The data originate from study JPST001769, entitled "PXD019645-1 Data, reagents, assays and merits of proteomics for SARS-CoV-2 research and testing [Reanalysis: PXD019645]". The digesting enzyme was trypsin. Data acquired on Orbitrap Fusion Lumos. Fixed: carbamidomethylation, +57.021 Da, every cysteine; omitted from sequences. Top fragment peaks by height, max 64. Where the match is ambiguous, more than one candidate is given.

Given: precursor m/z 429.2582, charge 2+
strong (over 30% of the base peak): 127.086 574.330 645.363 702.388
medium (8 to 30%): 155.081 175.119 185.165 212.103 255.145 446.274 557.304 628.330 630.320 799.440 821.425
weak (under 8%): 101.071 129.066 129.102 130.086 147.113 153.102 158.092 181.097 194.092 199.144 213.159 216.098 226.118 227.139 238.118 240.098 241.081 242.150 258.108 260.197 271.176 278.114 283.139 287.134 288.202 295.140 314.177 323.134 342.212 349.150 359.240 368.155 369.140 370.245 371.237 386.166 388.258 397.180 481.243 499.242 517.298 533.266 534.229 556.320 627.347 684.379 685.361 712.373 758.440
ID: VLQEQLK
Match probability: 0.50
Runners-up: VLQEQIK (0.50)
Neutral mass: 856.502 Da
Assigned peaks under the best match:
101.07,Imm-Q
129.10,y1-H2O
130.09,y1-NH3
147.11,y1
185.17,a2
213.16,b2
260.20,y2
314.18,y5-H2O^2+
370.25,y3-H2O
388.26,y3
517.30,y4
627.35,y5-H2O
628.33,y5-NH3
645.36,y5
758.44,y6